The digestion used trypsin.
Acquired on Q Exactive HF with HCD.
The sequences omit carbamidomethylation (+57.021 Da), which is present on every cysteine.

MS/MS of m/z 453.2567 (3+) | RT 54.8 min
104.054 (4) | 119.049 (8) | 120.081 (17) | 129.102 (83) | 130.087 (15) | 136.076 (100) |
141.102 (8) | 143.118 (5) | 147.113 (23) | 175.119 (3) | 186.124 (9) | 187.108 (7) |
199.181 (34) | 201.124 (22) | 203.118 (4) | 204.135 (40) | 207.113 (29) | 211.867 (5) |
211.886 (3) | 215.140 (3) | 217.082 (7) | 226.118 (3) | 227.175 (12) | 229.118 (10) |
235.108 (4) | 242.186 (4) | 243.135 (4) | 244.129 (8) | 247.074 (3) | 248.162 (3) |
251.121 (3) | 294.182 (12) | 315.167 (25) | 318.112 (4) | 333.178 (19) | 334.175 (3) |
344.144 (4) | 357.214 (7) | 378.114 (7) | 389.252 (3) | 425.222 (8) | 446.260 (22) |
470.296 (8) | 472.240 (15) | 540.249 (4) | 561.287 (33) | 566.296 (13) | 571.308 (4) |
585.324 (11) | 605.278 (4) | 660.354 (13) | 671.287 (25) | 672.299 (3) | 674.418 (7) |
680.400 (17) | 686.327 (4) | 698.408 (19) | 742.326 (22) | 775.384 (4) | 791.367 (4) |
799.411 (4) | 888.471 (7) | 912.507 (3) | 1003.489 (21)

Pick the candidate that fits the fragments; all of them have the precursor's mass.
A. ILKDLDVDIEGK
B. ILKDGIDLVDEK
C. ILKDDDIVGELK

Pick A, ILKDLDVDIEGK. The number of matched b and y ions is 14 for A, 6 for B and 9 for C.

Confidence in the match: confident, 99%
Assignments:
129.102	y1-H2O
130.087	y1-NH3
147.113	y1
186.124	y2-H2O
187.108	y2-NH3
199.181	a2
204.135	y2
227.175	b2
315.167	y3-H2O
333.178	y3
344.144	DLD internal
357.214	LKD internal
446.260	y4
470.296	b4
472.240	KDLD internal
561.287	y5
566.296	y10++
660.354	y6
680.400	b6-H2O
698.408	b6
775.384	y7
888.471	y8
912.507	b8
1003.489	y9